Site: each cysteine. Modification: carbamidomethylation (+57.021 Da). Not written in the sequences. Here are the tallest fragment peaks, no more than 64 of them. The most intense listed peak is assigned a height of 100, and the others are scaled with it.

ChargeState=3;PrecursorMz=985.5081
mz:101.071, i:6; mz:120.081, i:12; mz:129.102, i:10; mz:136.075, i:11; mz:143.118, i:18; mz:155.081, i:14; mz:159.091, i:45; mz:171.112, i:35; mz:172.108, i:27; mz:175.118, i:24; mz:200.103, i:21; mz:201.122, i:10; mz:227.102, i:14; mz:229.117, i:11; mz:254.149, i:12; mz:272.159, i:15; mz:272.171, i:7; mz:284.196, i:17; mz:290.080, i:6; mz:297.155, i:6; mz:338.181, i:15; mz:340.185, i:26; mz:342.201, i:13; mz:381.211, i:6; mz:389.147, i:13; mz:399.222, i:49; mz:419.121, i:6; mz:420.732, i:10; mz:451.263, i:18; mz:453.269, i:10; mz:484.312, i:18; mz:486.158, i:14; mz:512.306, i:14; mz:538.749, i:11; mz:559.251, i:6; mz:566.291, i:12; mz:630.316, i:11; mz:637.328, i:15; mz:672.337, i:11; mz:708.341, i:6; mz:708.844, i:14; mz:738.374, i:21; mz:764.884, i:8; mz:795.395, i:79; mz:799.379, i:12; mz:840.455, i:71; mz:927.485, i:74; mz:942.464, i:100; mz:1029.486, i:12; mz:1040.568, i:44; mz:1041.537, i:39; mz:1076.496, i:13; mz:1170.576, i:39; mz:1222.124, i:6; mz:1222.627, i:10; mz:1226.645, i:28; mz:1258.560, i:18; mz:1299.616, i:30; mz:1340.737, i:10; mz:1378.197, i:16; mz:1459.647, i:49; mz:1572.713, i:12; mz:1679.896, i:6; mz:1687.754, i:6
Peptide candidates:
* QAPGNEDELHLAPELLWLSPLTEGAPR via the M+1 peak [0.85]
PTMs: none
Formula: C132H205N35O42
Theoretical neutral mass: 2952.4981 Da
Share of listed intensity explained: 33%
Bonds covered: 10 of 26
From protein: Kinesin-like protein KIF7 (KIF7, Q2M1P5)
Species: Homo sapiens
Matched peaks:
- y1+, 175.12
- y2+, 272.17
- y3++, 172.11
- y6+, 630.32
- y8+, 840.46
- y8++, 420.73
- y9+, 927.49
- y10+, 1040.57
- y11+, 1226.65
- b2+, 200.10
- b3+, 297.16
- b12-NH3+, 1258.56
- b15-NH3++, 799.38
- a1+, 101.07
- PEL internal, 340.19
- PELL internal, 453.27
- W immonium, 159.09
Another precursor seems to contribute: GLLDLCEEVFGTADLYR [z=2] - b2+ 171.11, b3+ 284.20, y2+ 338.18, b4+ 399.22, y3+ 451.26, b5+ 512.31, y4+ 566.29, y5+ 637.33, b6+ 672.34, y6+ 738.37, y7+ 795.40, y8+ 942.46, b9+ 1029.49, y9+ 1041.54, y10+ 1170.58, y11+ 1299.62, y12+ 1459.65, y14+ 1687.75

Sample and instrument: Source species: Homo sapiens. Peptides were generated by digestion with trypsin. These are HCD spectra.